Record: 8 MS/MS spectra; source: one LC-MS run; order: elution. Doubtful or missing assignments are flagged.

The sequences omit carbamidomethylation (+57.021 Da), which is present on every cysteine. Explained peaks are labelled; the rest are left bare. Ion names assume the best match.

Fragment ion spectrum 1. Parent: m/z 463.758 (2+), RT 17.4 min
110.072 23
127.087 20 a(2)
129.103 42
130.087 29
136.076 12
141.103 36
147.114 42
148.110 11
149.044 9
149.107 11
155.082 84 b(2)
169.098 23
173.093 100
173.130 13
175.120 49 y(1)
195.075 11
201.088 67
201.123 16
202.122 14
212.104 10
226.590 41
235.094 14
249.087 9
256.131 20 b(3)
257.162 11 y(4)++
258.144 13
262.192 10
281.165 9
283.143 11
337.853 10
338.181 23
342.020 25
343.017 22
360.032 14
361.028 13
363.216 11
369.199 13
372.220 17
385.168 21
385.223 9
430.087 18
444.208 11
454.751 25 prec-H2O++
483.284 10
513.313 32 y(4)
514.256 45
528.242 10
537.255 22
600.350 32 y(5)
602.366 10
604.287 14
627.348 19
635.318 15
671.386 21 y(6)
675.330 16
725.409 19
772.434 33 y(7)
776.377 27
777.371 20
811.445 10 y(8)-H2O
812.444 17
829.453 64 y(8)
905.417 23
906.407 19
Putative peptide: PGTASPIQR, probability 99%
Mods: none

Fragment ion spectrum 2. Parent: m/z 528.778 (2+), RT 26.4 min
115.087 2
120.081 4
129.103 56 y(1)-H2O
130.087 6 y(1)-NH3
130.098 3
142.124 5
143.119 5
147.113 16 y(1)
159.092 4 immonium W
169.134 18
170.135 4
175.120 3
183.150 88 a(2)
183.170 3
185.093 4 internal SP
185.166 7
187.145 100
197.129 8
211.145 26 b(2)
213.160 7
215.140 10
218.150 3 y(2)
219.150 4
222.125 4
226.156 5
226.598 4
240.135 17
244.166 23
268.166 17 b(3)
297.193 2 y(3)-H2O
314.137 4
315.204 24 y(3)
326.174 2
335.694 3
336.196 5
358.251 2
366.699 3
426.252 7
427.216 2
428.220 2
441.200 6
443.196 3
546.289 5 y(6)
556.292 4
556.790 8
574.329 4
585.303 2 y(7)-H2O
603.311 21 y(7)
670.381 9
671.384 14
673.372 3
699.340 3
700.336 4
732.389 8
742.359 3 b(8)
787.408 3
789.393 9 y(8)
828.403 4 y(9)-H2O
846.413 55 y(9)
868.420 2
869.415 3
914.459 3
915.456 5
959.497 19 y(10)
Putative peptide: PLGWGSGSPAK, probability 99%
Mods: none

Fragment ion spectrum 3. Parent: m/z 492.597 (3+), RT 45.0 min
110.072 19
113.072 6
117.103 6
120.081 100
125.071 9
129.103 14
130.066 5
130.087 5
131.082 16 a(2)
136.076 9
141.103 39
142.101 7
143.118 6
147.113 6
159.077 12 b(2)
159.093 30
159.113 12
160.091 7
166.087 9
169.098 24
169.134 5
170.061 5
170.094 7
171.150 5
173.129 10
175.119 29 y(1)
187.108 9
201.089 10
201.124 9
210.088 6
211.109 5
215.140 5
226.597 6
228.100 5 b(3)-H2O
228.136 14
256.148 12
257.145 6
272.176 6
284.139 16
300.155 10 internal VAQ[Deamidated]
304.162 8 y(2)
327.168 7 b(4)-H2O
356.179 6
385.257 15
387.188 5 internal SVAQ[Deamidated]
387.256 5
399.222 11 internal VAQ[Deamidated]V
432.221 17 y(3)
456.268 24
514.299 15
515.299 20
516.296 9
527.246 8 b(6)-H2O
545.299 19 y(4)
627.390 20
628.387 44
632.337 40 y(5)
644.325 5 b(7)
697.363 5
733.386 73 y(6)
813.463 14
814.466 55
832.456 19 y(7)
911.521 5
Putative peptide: ASSVAQ[Deamidated]VVTSLQER, probability 95%
Mods: deamidation on Q6

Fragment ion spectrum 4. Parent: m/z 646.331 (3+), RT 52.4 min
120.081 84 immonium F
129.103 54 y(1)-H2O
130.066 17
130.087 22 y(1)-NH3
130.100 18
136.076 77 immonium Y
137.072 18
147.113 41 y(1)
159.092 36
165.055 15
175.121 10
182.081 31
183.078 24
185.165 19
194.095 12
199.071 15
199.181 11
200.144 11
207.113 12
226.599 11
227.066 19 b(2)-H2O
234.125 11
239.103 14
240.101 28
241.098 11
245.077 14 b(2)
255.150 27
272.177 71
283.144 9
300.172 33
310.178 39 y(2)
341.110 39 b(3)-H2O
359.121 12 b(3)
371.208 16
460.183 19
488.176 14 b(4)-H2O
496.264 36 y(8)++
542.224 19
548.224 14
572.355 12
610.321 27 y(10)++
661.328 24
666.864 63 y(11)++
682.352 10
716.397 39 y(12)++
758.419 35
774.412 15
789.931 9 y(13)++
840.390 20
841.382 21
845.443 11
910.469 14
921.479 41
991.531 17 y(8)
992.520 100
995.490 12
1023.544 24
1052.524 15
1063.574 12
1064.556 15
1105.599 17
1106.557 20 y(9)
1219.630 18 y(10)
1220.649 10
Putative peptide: EN[Deamidated]NFVILDVRPEAEYK, probability 95%
Mods: deamidation on N2

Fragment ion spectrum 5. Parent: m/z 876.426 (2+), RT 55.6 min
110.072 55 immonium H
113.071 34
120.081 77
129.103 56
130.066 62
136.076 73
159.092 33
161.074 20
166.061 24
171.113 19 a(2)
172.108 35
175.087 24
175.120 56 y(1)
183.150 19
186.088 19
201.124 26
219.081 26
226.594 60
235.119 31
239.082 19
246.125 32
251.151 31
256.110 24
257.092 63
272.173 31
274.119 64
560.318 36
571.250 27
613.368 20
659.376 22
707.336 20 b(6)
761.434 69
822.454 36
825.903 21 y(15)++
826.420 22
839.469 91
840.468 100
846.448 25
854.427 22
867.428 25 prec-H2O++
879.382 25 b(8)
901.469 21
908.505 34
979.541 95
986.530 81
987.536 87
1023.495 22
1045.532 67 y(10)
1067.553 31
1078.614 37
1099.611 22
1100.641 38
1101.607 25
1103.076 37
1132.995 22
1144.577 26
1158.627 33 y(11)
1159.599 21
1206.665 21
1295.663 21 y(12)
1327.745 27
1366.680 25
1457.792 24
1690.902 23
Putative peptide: TPEEHLGDVIGDLNSR, probability 75%

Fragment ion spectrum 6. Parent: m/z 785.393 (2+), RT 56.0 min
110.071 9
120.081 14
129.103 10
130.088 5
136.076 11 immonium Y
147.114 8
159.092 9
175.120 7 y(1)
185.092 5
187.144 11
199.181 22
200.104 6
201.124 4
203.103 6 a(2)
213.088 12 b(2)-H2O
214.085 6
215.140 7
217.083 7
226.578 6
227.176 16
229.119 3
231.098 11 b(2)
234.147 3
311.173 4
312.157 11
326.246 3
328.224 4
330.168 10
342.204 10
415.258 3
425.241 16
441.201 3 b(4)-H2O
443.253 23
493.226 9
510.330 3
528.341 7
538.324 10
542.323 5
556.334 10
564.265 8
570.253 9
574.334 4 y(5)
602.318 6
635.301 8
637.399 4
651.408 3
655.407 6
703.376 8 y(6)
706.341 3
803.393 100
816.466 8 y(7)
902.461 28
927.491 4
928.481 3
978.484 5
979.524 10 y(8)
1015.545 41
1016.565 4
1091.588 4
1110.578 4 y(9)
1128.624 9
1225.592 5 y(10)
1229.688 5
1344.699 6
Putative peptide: TELDMYLEASQIR at M+1, probability 90%
Mods: none

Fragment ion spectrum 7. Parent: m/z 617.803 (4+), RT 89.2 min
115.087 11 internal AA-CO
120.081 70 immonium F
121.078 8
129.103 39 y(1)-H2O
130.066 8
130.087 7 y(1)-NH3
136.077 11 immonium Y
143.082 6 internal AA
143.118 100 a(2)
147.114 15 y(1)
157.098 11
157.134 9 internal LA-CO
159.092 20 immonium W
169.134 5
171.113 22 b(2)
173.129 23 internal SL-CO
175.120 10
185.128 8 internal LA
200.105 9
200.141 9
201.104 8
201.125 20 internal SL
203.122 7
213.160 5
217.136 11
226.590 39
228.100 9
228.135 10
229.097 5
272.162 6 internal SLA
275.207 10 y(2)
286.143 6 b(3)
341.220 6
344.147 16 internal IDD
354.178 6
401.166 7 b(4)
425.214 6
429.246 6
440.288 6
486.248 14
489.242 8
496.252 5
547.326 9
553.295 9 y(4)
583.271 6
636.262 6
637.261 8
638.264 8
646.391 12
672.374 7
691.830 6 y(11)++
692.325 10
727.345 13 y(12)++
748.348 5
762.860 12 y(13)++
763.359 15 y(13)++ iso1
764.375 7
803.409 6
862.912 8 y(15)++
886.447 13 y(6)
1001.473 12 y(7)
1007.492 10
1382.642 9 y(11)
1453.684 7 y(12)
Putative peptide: GIDDIMVSLAAND[Dehydrated]GIDWFDYKK, probability 80%

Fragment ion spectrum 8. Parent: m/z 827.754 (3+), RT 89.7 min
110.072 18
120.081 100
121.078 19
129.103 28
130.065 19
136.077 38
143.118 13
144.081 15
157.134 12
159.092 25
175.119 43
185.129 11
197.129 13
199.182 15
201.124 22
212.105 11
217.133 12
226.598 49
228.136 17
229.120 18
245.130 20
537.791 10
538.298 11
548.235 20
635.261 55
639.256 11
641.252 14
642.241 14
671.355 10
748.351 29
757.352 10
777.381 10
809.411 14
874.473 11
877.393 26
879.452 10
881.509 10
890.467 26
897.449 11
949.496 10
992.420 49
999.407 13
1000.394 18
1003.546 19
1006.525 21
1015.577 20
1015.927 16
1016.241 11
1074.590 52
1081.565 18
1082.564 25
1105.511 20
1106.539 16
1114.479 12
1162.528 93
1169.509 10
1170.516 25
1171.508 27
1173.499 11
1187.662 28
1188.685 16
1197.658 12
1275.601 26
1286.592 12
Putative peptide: no peptide assigned

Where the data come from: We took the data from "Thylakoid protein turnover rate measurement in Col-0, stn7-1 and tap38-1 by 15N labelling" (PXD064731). Origin (species): Arabidopsis thaliana. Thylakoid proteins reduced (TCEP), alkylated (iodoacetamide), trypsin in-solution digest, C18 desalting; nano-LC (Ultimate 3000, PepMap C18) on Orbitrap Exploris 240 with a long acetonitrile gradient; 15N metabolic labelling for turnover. Proteins were subjected to digestion with trypsin. The instrument in this experiment was Orbitrap Exploris 240; ions were fragmented by HCD.